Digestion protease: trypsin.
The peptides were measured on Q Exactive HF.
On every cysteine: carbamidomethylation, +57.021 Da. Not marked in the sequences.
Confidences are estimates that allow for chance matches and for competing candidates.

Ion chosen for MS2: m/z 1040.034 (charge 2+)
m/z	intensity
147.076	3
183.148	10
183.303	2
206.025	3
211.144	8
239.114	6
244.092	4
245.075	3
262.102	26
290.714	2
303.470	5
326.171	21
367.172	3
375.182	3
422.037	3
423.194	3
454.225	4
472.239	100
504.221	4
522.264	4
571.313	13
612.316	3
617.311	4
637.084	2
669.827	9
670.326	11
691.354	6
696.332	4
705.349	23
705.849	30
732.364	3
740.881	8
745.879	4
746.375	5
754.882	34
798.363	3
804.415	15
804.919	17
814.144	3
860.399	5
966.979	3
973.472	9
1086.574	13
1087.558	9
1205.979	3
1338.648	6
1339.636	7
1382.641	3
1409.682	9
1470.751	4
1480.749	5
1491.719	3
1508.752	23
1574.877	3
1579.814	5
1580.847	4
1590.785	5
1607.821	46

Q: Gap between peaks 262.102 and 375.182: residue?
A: Between the peaks lies a gap of 113.080, matching leucine or isoleucine (L/I), for which the residue mass is 113.084.

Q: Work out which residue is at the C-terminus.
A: That is glutamine (Q).

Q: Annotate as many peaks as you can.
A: 147.076 y1 +Q, 262.102 y2 +D, 375.182 y3 +L, 472.239 y4 +P, 571.313 y5 +V, 239.114 b2 +HT, 367.172 b3 +Q, 617.311 b5 +HL, 860.399 b7 +NE, 973.472 b8 +L, 1086.574 b9 +L, 612.316 b10²⁺ +H, 1338.648 b11 +D, 669.827 b11²⁺, 1409.682 b12 +A, 705.349 b12²⁺, 1508.752 b13 +V, 754.882 b13²⁺, 1607.821 b14 +V, 804.415 b14²⁺, 244.092 y2-H2O, 245.075 y2-NH3, 454.225 y4-H2O, 696.332 b12-H2O²⁺, 1491.719 b13-NH3, 745.879 b13-H2O²⁺, 746.375 b13-NH3²⁺, 1590.785 b14-NH3, 183.148 int. PL-CO, 211.144 int. PL, 326.171 int. PLD, 423.194 int. HDAV, 670.326 b11²⁺+i, 705.849 b12²⁺+i, 804.919 b14²⁺+i

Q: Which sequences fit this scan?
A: HTQHLNELLHDAVVPLDQ [99%]

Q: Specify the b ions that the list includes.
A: b2, b3, b5, b7, b8, b9, b10, b11, b12, b13 and b14.

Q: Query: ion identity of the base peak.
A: The peak at m/z 472.239 comes from y4, that is, the last 4 residues (PLDQ), charge 1+.

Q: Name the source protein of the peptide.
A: Glycerol-3-phosphate dehydrogenase (BATR1942_02250, A0ABM5LUL1), residues 537 to 554.

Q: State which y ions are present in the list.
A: y1, y2, y3, y4 and y5.